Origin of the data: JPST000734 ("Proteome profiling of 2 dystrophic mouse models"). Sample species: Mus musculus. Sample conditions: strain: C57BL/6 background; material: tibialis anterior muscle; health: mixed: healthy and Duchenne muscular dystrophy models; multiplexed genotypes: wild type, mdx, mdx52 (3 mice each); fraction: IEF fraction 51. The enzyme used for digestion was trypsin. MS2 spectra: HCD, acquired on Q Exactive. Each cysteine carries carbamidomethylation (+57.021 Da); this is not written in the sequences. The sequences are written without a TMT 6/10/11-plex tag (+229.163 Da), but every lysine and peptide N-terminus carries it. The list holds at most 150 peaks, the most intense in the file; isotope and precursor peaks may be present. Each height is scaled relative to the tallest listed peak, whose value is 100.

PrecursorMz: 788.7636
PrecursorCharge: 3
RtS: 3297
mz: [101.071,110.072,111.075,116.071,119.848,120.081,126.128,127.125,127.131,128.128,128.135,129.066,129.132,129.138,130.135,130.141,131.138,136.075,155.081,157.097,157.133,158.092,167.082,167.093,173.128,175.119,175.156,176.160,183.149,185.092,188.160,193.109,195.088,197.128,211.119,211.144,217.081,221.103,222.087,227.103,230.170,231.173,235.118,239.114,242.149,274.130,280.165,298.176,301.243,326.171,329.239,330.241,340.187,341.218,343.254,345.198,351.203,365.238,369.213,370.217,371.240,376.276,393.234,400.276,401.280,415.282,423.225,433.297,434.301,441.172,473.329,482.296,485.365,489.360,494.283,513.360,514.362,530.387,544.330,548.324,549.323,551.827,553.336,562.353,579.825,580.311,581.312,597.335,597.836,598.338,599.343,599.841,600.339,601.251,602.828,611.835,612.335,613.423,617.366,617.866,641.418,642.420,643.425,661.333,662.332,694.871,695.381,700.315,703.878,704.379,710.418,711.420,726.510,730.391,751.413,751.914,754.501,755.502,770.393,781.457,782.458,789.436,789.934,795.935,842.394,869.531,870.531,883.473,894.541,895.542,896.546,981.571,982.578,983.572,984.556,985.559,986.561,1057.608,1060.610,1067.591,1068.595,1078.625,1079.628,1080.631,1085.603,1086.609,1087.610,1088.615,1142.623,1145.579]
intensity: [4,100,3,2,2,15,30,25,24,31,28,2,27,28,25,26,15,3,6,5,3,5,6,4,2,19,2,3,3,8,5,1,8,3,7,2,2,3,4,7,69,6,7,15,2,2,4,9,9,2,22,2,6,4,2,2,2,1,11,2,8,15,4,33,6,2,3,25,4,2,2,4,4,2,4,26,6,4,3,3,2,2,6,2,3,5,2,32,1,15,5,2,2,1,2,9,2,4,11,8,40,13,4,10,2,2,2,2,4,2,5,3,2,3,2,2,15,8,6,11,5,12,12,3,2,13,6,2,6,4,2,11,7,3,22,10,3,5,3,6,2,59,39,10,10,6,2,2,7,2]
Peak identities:
175.119	y1 +R
661.333	y5
1142.623	y10
329.239	b1 +V
400.276	b2 +A
513.360	b3 +I
641.418	b4 +Q
754.501	b5 +L
869.531	b6 +N[Deamidated]
984.556	b7 +D
1085.603	b8 +T
611.835	b9++ +H
703.878	b11++ +PS
795.935	b13++ +LA
158.092	y1-NH3
371.240	y3-CH4SO
274.130	y4-NH3++
597.335	y5-CH4SO
710.418	y6-CH4SO
781.457	y7-CH4SO
894.541	y8-CH4SO
981.571	y9-CH4SO
1078.625	y10-CH4SO
1067.591	b8-H2O
602.828	b9-H2O++
694.871	b11-H2O++
751.413	b12-H2O++
301.243	a1
485.365	a3
613.423	a4
726.510	a5
1057.608	a8
157.097	int PS-CO
167.082	int PS-H2O
183.149	int IP-CO
185.092	int PS
211.119	int TH-CO
211.144	int IP
217.081	int DT
221.103	int TH-H2O
227.103	int PE
235.118	int HP
239.114	int TH
242.149	int IQ
280.165	int PSL-H2O
298.176	int PSL
340.187	int IPE
369.213	int PSLA
482.296	int PSLAI
101.071	immonium Q
110.072	immonium H
230.170	intact tag
126.128	reporter
127.125	reporter
127.131	reporter
128.128	reporter
128.135	reporter
129.132	reporter
129.138	reporter
130.135	reporter
130.141	reporter
131.138	reporter
111.075	immonium H 13C
231.173	intact tag 13C
330.241	b1 13C
370.217	int PSLA 13C
401.280	b2 13C
514.362	b3 13C
598.338	y5-CH4SO 13C
599.343	y5-CH4SO 13C2
612.335	b9++ 13C
642.420	b4 13C
643.425	b4 13C2
662.332	y5 13C
704.379	b11++ 13C
711.420	y6-CH4SO 13C
751.914	b12-H2O++ 13C
755.502	b5 13C
782.458	y7-CH4SO 13C
870.531	b6 13C
895.542	y8-CH4SO 13C
896.546	y8-CH4SO 13C2
982.578	y9-CH4SO 13C
985.559	b7 13C
986.561	b7 13C2
1068.595	b8-H2O 13C
1079.628	y10-CH4SO 13C
1080.631	y10-CH4SO 13C2
1086.609	b8 13C
1087.610	b8 13C2
1088.615	b8 13C3
Potential peptides:
#1 VAIQLN[Deamidated]DTHPSLAIPELM[Oxidation]R 0.85
#2 VAIQLN[Deamidated]DTHPSLAIP[Oxidation]ELMR 0.10
Positional isomers that this scan does not fully resolve.
Modifications: deamidation on N6 and oxidation on M18; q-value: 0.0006; Precursor neutral mass: 2363.269 Da; Order not shown by the fragments: P10-S11, L12-A13, P15-M18